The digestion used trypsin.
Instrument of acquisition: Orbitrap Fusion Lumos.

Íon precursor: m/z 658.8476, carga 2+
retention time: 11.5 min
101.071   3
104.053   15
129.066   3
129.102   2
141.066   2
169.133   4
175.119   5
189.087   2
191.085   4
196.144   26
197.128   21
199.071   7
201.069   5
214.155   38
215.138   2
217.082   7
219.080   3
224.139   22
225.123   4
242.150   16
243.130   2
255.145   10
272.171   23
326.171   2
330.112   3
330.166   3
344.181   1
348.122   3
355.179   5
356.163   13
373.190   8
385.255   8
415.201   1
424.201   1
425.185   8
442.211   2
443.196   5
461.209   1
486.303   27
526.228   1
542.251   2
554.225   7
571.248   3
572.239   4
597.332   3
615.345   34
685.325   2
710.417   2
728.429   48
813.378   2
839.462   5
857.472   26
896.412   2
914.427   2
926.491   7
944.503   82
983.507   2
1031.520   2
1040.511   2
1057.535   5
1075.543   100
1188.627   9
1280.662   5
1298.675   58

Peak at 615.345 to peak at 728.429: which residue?
Observed difference: 113.084. Matching residue: leucine or isoleucine (L/I). Residue mass: 113.084.

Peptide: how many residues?
The peptide has 11 residues.

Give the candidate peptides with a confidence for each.
#1 QLMSELETLPR | 99%

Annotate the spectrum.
[(1075.543, "y9"), (944.503, "y8"), (728.429, "y6"), (214.155, "a2"), (615.345, "y5"), (486.303, "y4"), (857.472, "y7"), (272.171, "y2"), (224.139, "b2-H2O"), (197.128, "int. TL-H2O"), (242.150, "b2"), (104.053, "M immonium"), (356.163, "b3-NH3"), (255.145, "y2-NH3"), (1188.627, "y10"), (385.255, "y3"), (373.190, "b3"), (199.071, "int. SE-H2O"), (217.082, "int. SE"), (926.491, "y8-H2O"), (839.462, "y7-H2O"), (443.196, "b4-NH3"), (201.069, "int. MS-H2O"), (355.179, "b3-H2O"), (175.119, "y1"), (1057.535, "y9-H2O"), (225.123, "b2-NH3"), (191.085, "int. MS-CO"), (572.239, "b5-NH3"), (571.248, "b5-H2O"), (597.332, "y5-H2O"), (101.071, "a1"), (330.112, "int. MSE-H2O"), (219.080, "int. MS"), (330.166, "int. SEL"), (348.122, "int. MSE"), (215.138, "int. TL"), (813.378, "b7-H2O"), (685.325, "b6-NH3"), (914.427, "b8-H2O"), (326.171, "int. LET-H2O"), (189.087, "int. SE-CO"), (442.211, "b4-H2O"), (710.417, "y6-H2O"), (461.209, "int. LMSE"), (344.181, "int. LET")]